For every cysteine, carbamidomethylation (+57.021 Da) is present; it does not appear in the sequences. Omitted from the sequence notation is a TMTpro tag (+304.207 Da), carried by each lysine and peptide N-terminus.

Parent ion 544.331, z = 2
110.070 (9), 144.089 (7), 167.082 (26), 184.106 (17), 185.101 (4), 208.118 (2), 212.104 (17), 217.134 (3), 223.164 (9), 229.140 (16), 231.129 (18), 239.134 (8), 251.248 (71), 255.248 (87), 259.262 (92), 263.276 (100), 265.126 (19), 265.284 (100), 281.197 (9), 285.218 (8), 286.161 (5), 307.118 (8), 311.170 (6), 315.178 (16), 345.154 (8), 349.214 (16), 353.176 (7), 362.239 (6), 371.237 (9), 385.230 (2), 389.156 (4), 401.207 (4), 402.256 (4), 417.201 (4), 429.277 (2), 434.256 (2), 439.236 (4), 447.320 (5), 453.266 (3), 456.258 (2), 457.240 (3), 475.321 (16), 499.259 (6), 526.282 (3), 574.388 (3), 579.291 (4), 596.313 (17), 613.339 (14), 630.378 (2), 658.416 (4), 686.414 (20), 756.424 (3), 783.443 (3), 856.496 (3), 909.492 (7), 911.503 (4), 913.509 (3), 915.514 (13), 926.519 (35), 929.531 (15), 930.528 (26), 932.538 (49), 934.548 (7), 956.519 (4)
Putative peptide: GLPNVQR - 90%
Mods: only the fixed ones
Calculated mass: 1086.6470 Da
Bond coverage: 3 of 6
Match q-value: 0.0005
Taxon: Cricetulus griseus
Peak annotations: 686.414: b4 | 596.313: y5-NH3 | 475.321: b2 | 613.339: y5 | 362.239: b1 | 499.259: y4-NH3 | 447.320: a2 | 658.416: a4

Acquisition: Sample: Cricetulus griseus. Sample details: run type: fraction series; strain: CHO-K1 GS; material: cells; extract: tryptic peptides, high pH reversed-phase fraction; fraction: fraction 3. The digesting enzyme was trypsin. The instrument in this experiment was timsTOF Pro.